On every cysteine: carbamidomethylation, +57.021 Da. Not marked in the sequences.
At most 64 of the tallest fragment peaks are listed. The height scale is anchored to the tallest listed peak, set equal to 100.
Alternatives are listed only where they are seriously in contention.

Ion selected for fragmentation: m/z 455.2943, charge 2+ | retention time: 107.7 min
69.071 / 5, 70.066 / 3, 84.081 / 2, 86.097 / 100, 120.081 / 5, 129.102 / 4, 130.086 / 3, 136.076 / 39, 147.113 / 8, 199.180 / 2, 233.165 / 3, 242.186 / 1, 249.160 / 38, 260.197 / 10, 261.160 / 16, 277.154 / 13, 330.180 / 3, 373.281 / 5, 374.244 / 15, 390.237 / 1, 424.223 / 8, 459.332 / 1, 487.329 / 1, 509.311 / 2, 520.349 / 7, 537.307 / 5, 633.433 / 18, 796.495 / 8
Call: IYLFLIK
Assignment confidence: 99%
PTMs: none; Molecular formula: C48H76N8O9; Matched intensity: 96%; Observed mass: 908.574 Da
Peak labels: {"84.08": "imm. K-NH3", "86.10": "imm. L/I", "120.08": "imm. F", "129.10": "y1-H2O", "130.09": "y1-NH3", "136.08": "imm. Y", "147.11": "y1", "233.17": "internal-LF-CO", "242.19": "y2-H2O", "249.16": "a2", "260.20": "y2", "261.16": "internal-LF", "277.15": "b2", "373.28": "y3", "374.24": "internal-LFL", "390.24": "b3", "424.22": "internal-YLF", "487.33": "internal-LFLI", "509.31": "a4", "520.35": "y4", "537.31": "b4", "633.43": "y5", "796.50": "y6"}

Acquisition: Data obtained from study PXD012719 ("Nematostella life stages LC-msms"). Species sampled: Nematostella vectensis. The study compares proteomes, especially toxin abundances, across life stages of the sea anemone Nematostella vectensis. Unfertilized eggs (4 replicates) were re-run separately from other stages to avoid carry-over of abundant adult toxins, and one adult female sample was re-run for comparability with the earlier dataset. Digestion: trypsin. Acquisition: HCD on Q Exactive.